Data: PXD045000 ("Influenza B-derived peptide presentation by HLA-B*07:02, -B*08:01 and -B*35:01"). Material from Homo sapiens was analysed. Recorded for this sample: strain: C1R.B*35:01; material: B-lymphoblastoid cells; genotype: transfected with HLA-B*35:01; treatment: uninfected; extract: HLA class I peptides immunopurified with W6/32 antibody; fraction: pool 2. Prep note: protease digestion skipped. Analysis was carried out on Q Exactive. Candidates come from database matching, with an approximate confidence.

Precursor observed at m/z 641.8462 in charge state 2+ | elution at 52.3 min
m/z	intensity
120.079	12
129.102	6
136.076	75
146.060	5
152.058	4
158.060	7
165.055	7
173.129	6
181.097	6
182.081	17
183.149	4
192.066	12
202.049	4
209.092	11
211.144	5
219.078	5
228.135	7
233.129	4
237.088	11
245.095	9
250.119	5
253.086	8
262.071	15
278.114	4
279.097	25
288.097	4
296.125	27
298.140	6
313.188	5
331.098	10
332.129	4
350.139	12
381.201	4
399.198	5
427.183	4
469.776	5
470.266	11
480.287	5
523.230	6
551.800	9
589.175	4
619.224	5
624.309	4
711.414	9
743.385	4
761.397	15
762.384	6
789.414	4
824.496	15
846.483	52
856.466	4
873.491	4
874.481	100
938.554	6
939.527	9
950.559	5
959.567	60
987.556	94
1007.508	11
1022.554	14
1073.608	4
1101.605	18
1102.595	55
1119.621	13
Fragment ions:
136.076: imm Y
182.081: y1
228.135: int. IN
233.129: a2
278.114: y2-H2O
279.097: y2-NH3
296.125: y2
381.201: b7(2+)
551.800: y10-NH3(2+)
743.385: b7-H2O
761.397: b7
846.483: a8
856.466: b8-H2O
874.481: b8
959.567: a9
987.556: b9
1022.554: y9
1073.608: a10
1101.605: b10
1102.595: y10-NH3
1119.621: y10
Proposed sequence: YPSRIGSIINY, probability 99%
Modifications: none
Backbone bonds with an ion: 6 of 10
Protein match: Endoplasmic reticulum metallopeptidase 1 (ERMP1, Q7Z2K6)
Measured neutral mass: 1281.678 Da